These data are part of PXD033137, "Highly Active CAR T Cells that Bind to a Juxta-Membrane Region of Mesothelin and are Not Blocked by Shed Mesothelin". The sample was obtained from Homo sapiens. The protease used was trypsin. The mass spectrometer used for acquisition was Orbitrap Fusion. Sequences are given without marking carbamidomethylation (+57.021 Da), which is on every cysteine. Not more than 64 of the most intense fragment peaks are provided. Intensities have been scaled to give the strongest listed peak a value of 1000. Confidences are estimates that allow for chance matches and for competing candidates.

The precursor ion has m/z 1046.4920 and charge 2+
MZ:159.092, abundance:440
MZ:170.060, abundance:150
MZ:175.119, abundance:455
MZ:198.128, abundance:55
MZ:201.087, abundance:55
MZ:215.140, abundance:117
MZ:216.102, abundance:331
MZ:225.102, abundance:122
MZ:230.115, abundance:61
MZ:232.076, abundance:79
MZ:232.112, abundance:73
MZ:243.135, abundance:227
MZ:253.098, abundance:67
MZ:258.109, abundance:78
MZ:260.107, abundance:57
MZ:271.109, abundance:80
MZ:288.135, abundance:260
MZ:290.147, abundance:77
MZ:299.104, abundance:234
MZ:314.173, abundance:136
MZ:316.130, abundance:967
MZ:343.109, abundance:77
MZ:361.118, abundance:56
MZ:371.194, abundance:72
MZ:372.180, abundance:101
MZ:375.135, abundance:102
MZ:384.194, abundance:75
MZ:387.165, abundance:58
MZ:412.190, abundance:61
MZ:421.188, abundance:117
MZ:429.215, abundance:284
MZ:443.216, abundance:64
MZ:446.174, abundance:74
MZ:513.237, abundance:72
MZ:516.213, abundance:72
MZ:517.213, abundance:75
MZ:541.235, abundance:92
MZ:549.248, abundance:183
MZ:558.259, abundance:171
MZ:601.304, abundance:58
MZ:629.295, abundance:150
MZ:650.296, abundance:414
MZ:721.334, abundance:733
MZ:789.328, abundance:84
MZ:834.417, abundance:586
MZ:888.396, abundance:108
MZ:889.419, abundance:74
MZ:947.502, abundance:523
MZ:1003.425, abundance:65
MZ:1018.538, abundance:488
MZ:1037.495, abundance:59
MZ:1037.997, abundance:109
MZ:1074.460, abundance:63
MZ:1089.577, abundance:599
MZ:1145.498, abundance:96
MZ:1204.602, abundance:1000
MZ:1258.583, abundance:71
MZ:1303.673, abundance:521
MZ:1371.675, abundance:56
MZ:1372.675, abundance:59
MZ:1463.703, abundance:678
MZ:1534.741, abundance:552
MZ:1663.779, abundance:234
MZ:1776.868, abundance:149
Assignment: WELEACVDAALLATQMDR
Confidence in the match: confident, 99%
Competing matches: none found
Mods: only the fixed ones
Theoretical neutral mass: 2090.9765 Da
Intensity explained: 88%
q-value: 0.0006
Source protein: Mesothelin (MSLN, Q13421)
Residues the ladder does not order: W1-E2
Ion assignments: y1 = 175.119; y2 = 290.147; y3 = 421.188; y4 = 549.248; y5 = 650.296; y6 = 721.334; y7 = 834.417; y8 = 947.502; y9 = 1018.538; y10 = 1089.577; y11 = 1204.602; y12 = 1303.673; y13 = 1463.703; y14 = 1534.741; y15 = 1663.779; y16 = 1776.868; b2 = 316.130; b3 = 429.215; b4 = 558.259; b5 = 629.295; b6 = 789.328; b7 = 888.396; b8 = 1003.425; b9 = 1074.460; b10 = 1145.498; b11 = 1258.583; b12 = 1371.675; a2 = 288.135; a5 = 601.304; parent-H2O^2 = 1037.495; int EA = 201.087; int EL-CO = 215.140; int TQ = 230.115; int AC = 232.076; int CV-CO = 232.112; int EL = 243.135; int DAA = 258.109; int CV = 260.107; int LEA = 314.173; int EAC-H2O = 343.109; int EAC = 361.118; int DAAL = 371.194; int ELE = 372.180; int CVD = 375.135; int ELEA = 443.216; int ACVD = 446.174; W immonium = 159.092; parent-H2O^2 13C = 1037.997; b12 13C = 1372.675